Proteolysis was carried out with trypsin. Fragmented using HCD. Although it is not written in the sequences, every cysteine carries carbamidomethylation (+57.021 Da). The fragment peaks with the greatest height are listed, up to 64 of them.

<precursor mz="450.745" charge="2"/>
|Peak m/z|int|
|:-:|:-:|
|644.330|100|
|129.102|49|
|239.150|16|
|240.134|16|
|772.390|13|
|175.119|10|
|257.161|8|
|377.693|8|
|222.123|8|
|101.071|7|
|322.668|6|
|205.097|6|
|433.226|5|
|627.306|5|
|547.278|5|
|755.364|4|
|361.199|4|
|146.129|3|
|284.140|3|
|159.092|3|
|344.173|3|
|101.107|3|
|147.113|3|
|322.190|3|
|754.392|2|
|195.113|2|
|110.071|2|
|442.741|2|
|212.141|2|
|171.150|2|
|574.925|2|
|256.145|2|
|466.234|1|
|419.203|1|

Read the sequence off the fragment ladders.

With a charge of 2+, the precursor at m/z 450.745 amounts to 899.475 Da as a neutral molecule.

y series read C-terminus first; origin at water plus a proton (19.018):
y1 175.119: +156.101 = R
y2 361.199: +186.080 = W
y3 547.278: +186.079 = W
y4 644.330: +97.052 = P
y5 772.390: +128.060 = Q
Remainder from the last y ion to MH+: 128.09 = K

The peptide that matches is KQPWWR, with a calculated mass of 899.477 Da.

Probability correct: 0.99
Peak identities: immonium Q (101.07) | a1 (101.11) | immonium W (159.09) | y1 (175.12) | b2-H2O (239.15) | b2-NH3 (240.13) | int(PW-CO) (256.15) | b2 (257.16) | int(PW) (284.14) | y4++ (322.67) | y2-NH3 (344.17) | y2 (361.20) | y3 (547.28) | y4-NH3 (627.31) | y4 (644.33) | y5-NH3 (755.36) | y5 (772.39)